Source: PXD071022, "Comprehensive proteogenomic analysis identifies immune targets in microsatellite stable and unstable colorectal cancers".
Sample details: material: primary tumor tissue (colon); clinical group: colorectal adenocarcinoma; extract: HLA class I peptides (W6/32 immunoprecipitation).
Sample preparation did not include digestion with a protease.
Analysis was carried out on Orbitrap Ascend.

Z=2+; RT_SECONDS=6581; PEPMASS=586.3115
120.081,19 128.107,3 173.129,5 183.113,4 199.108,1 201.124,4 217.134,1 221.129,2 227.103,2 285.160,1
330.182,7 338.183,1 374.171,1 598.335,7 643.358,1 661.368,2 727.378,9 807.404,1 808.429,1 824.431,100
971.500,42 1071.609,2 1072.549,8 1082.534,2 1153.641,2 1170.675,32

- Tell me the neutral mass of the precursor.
  1170.608 Da; that is (m/z − 1.00728) times 2.

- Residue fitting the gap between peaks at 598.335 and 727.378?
  The observed gap, 129.043, agrees with the residue mass of glutamate (E), 129.043.

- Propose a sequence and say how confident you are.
  VTFPEFLRY 99%

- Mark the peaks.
  F immonium 120.081; a2 173.129; b2-H2O 183.113; int(PE-CO) 199.108; b2 201.124; int(PE) 227.103; b3-H2O 330.182; y2 338.183; int(FPE) 374.171; y4 598.335; int(PEFLR) 643.358; y5 727.378; y6-NH3 807.404; y6 824.431; y7 971.500; y8 1072.549

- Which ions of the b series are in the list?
  b2.

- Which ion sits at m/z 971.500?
  Identity of m/z 971.500: y7 - the last 7 residues (FPEFLRY), charge 1+.

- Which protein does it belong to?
  Carbohydrate sulfotransferase 14 (CHST14, Q8NCH0), residues 258 to 266.